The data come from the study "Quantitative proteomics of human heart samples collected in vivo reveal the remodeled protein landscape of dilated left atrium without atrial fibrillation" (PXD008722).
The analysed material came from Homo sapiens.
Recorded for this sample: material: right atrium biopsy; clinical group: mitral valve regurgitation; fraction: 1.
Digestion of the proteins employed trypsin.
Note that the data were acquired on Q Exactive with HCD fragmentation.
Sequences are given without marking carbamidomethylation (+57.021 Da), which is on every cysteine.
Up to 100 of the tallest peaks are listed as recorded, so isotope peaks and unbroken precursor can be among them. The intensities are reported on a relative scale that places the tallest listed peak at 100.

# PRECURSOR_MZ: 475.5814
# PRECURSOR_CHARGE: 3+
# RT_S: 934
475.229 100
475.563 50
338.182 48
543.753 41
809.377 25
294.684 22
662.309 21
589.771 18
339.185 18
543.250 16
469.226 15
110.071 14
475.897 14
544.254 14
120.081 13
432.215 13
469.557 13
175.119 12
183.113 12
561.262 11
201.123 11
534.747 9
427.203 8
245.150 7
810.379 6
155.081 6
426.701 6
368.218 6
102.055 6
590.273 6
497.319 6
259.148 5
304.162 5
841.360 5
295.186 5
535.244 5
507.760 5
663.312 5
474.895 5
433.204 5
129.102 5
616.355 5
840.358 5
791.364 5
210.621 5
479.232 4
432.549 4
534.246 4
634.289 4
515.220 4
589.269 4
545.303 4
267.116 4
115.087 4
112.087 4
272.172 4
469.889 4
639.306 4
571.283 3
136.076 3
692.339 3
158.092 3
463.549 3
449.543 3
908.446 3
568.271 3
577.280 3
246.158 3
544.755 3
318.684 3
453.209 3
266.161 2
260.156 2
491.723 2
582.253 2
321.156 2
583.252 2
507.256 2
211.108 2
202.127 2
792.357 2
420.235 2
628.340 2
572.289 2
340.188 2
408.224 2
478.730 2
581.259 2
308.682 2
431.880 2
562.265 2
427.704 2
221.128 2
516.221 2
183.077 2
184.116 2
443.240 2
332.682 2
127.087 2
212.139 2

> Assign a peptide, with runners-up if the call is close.
HKGPPVFTQEER
Probability: 99%

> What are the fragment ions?
102.055 → immonium E
110.071 → immonium H
112.087 → immonium R-NH3
120.081 → immonium F
158.092 → y1-NH3+
175.119 → y1+
210.621 → b4++
259.148 → b5++
266.161 → b2+
304.162 → y2+
308.682 → b6++
420.235 → b4+
433.204 → y3+
543.250 → y4-H2O+
561.262 → y4+
562.265 → y4+ isotope
571.283 → y10-H2O++
616.355 → b6+
662.309 → y5+
663.312 → y5+ isotope
791.364 → y6-H2O+
792.357 → y6-NH3+
809.377 → y6+
810.379 → y6+ isotope
908.446 → y7+

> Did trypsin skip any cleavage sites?
Cleavage did not occur after K2; the total is 1.

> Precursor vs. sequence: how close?
The calculated m/z comes out at 475.5809, for an error of +1.1 ppm.

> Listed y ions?
y1, y2, y3, y4, y5, y6 and y7.